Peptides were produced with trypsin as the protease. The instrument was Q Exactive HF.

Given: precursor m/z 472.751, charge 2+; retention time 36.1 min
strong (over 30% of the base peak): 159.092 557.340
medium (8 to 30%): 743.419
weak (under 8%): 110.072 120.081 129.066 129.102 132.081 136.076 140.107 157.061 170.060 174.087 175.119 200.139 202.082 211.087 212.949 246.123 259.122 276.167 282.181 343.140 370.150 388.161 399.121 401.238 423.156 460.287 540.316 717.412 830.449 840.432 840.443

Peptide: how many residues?
Its length is 7 residues.

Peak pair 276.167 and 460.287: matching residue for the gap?
Gap: 184.120 | Match: lysine (K) with propionylation | Residue mass: 184.121

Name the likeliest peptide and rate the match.
NSWPK(prop)TR
Confidence: 0.90

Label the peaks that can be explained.
y(4)	557.34
imm W	159.09
y(5)	743.42
y(1)	175.12
a(2)	174.09
y(4)-NH3	540.32
b(2)	202.08
int(PK(prop))	282.18
b(3)	388.16
y(3)	460.29
y(2)	276.17
b(3)-H2O	370.15
y(6)	830.45

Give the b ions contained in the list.
b2 and b3.

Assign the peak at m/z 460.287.
The peak at m/z 460.287 comes from y(3), that is, the last 3 residues (KTR), charge 1+.